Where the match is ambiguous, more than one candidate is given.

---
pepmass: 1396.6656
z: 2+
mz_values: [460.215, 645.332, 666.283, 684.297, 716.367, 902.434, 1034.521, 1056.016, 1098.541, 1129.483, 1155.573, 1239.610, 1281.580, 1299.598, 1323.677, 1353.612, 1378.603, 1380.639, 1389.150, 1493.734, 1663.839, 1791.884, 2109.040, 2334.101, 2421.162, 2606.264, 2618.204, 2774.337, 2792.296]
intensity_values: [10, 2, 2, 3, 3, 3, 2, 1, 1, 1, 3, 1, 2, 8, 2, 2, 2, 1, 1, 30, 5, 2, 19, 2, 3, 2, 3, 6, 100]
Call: GEQGPSGAP[+15.9949]GFQGLP[+15.9949]GPAGPVGEAGKP[+15.9949]GDR
Conf.: leaning
Neutral mass: 2791.317 Da
Explained peaks:
ion	m/z
y4	460.215
y6	645.332
b8-H2O	666.283
b8	684.297
y7	716.367
y9	902.434
y11	1098.541
b12	1129.483
y12	1155.573
y27²⁺	1239.610
b14-H2O	1281.580
b14	1299.598
y14	1323.677
y16	1493.734
y18	1663.839
y19	1791.884
y22	2109.040
y26	2421.162
y28	2606.264
b29	2618.204

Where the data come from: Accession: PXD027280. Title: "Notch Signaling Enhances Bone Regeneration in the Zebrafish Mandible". The origin of the sample is Danio rerio. Conditions of this sample: material: regenerating mandible tissue. The digest was prepared with trypsin. Analysis was carried out on Q Exactive HF. Where isotope peaks gave a fragment's charge, it was converted to its singly charged m/z.